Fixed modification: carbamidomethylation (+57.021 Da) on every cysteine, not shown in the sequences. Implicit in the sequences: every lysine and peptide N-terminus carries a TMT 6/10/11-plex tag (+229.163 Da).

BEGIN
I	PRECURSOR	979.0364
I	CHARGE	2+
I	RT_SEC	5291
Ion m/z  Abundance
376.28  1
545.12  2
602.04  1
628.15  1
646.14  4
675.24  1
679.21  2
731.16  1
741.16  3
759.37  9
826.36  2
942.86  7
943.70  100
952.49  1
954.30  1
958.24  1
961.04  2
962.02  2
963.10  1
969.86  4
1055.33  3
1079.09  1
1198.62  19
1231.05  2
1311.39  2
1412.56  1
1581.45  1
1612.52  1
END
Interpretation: DSLTLPFQFSSEK [0.99]
Elemental formula: C84[13C]8H143N17[15N]2O27
Calculated monoisotopic mass: 1956.0610 Da
Error: -1.4 ppm
Share of listed intensity explained: 24%
Bond coverage: 4 of 12
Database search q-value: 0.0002
Neutral mass: 1956.058 Da
Peaks accounted for: 646.14 -> b4; 679.21 -> y4; 741.16 -> b5-H2O; 759.37 -> b5; 826.36 -> y5; 969.86 -> precursor-H2O²⁺; 1198.62 -> y8

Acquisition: The sample derives from Mus musculus. Proteins were cut into peptides with trypsin. The technique used to fragment the peptides was CID. The fragment scans are low resolution (about ±0.5 m/z).